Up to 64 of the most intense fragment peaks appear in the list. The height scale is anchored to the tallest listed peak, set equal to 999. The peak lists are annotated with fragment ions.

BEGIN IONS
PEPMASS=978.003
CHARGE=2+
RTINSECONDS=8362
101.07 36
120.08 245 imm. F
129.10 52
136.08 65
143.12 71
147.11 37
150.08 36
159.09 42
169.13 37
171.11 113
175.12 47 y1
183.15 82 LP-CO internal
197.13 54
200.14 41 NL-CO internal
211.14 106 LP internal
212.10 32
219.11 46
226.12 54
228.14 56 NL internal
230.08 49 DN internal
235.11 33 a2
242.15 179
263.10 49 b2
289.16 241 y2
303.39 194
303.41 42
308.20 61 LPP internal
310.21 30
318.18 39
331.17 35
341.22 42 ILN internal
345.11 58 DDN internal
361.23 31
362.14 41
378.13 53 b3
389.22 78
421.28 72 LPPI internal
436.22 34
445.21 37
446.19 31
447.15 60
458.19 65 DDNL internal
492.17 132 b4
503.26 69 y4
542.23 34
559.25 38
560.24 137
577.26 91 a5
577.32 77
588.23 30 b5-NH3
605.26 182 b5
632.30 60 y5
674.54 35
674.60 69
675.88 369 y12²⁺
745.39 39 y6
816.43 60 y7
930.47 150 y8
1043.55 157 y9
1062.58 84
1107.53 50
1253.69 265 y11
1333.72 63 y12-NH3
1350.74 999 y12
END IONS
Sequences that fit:
1. FDDNLPPILNALEVDNR, probability 0.99
Mods: none | Explained intensity: 66% | Backbone bonds with an ion: 13 of 16 | Observed mass: 1953.991 Da | Cleavage: one end was not made by the enzyme | Order taken from the database: F1-D2, P7-I8, V14-D15

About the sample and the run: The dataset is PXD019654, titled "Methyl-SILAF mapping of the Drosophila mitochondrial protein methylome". The biological material was derived from Drosophila melanogaster. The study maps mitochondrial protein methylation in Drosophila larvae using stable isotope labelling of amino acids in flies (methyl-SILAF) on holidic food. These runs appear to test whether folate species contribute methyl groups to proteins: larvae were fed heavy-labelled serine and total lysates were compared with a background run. Protein digestion was performed with trypsin. Fragmentation used: HCD.